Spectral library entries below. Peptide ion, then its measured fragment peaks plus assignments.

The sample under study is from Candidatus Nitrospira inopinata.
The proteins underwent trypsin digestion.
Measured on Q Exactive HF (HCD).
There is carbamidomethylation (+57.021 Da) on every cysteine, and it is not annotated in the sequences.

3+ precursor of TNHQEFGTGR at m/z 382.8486
84.045 51 imm E-H2O
84.082 10
86.097 36
101.072 8 imm Q
102.056 60 imm E
110.072 31 imm H
112.088 18 imm R-NH3
116.071 6
120.081 100 imm F
127.087 7
129.066 11
131.082 7
145.061 27
157.109 8 y1-H2O
158.093 14 y1-NH3
159.077 6
173.056 25
175.119 60 y1
197.129 17
215.115 11 y2-NH3
232.141 18 y2
235.083 7
244.165 15
248.813 12
249.147 14
252.110 14
266.125 7
291.636 10
311.147 7
333.189 17 y3
335.148 6 b3-H2O
342.701 8
347.704 7
353.158 12 b3
356.189 6
356.657 6
361.860 10
362.195 32
364.202 12
364.703 12
372.200 16 y4-H2O
372.716 12
373.217 13
376.858 13
390.210 83 y4
400.213 7
400.714 8
421.716 19
422.218 21
430.229 16
430.731 25
456.755 7
457.256 9
464.191 10 b4-NH3
477.257 7
478.263 11
478.760 15
481.217 11 b4
486.772 12
487.273 20
537.279 21 y5
590.341 6
593.233 7 b5-NH3
610.259 14 b5
Est. probability: 0.99